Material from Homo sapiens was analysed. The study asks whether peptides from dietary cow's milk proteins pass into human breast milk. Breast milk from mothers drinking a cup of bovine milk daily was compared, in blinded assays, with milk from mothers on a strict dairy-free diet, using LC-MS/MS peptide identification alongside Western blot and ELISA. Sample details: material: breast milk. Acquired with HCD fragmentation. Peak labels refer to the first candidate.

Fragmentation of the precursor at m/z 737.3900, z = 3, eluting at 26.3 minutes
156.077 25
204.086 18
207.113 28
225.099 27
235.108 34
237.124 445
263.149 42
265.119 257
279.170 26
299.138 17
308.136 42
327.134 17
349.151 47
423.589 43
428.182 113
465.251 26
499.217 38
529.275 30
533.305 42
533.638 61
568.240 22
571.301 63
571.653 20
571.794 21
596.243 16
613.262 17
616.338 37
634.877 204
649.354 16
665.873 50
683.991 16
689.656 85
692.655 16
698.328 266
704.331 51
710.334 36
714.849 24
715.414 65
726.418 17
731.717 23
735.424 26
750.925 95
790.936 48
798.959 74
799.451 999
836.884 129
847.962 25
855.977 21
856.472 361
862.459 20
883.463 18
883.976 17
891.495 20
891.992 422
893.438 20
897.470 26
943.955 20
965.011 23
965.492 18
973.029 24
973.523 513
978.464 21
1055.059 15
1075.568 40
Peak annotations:
| m/z | ion |
|---|---|
| 529.275 | y4 |
| 1075.568 | y9 |
| 616.338 | y10++ |
| 665.873 | y11++ |
| 750.925 | y13++ |
| 799.451 | y14++ |
| 856.472 | y15++ |
| 891.992 | y16++ |
| 973.523 | y17++ |
| 649.354 | y17+++ |
| 1055.059 | y18++ |
| 265.119 | b2 |
| 428.182 | b3 |
| 499.217 | b4 |
| 613.262 | b5 |
| 790.936 | y14-NH3++ |
| 847.962 | y15-NH3++ |
| 965.011 | y17-NH3++ |
| 237.124 | a2 |
| 731.717 | precursor-NH3+++ |
| 207.113 | internal-YA-CO |
| 235.108 | internal-YA |
| 299.138 | internal-YY-CO |
| 327.134 | internal-YY |
| 349.151 | internal-YAN |
Putative IDs: {"TYYANPAVVRPHAQIPQRQ[+0.9840]": 0.70, "TYYANPAVVRPHAQIPQ[+0.9840]RQ": 0.30}
Protein: Kappa-casein (CSN3, P07498)
Species: Homo sapiens
Precursor neutral mass: 2209.148 Da